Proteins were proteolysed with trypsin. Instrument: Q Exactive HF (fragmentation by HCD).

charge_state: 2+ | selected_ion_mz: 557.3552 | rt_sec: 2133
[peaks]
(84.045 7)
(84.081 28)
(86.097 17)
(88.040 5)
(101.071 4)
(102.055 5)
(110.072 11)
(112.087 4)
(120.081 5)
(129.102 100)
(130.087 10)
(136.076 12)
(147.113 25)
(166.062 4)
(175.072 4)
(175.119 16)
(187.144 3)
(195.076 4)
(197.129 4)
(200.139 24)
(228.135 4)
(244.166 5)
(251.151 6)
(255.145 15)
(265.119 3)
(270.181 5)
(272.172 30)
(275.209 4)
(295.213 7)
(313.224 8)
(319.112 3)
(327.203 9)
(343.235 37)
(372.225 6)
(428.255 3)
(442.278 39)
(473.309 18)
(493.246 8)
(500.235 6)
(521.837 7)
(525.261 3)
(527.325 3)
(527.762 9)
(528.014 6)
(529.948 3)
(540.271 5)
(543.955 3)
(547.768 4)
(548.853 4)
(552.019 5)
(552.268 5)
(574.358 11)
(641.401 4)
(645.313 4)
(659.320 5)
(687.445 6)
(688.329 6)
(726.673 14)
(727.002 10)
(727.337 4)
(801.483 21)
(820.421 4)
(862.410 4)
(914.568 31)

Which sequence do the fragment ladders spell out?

For precursor m/z 557.3552 and charge 2+: neutral mass 1112.696 Da.

y ladder, read from the C-terminal end, beginning with water plus a proton (19.018):
y1 147.113: +128.095 = K
y2 275.209: +128.096 = K
y4 473.309: +198.100 = a gap that may be P + T (this step gives no order)
y5 574.358: +101.049 = T
y6 687.445: +113.087 = L/I
y7 801.483: +114.038 = N
y8 914.568: +113.085 = L/I
MH+ - last y ion: 199.14 = a gap that may be A + K (this step gives no order)

b ladder (N-terminus first), start = proton (1.007):
b2 200.139: +199.132 = a gap that may be A + K (this step gives no order)
b3 313.224: +113.085 = L/I
b ion 641.401: +328.177 = a gap that this step does not resolve

Partial sequence: {199.132}LNLT{198.100}KK. L is written for L/I.

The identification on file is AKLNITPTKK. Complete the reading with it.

AK weighs 199.132, for the gap of 199.132.
PT weighs 198.100, for the gap of 198.100.
Calculated mass 1112.692 Da; observed 1112.696 Da.

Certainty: 99%
Peak assignments: Imm-K-NH3 (84.081) | Imm-L/I (86.097) | y1-H2O (129.102) | y1-NH3 (130.087) | y1 (147.113) | b2 (200.139) | y2 (275.209) | b3-H2O (295.213) | b3 (313.224) | internal-PTK (327.203) | internal-TPTK (428.255) | y4 (473.309) | y9++ (521.837) | y5 (574.358) | b6 (641.401) | y6 (687.445) | y7 (801.483) | y8 (914.568)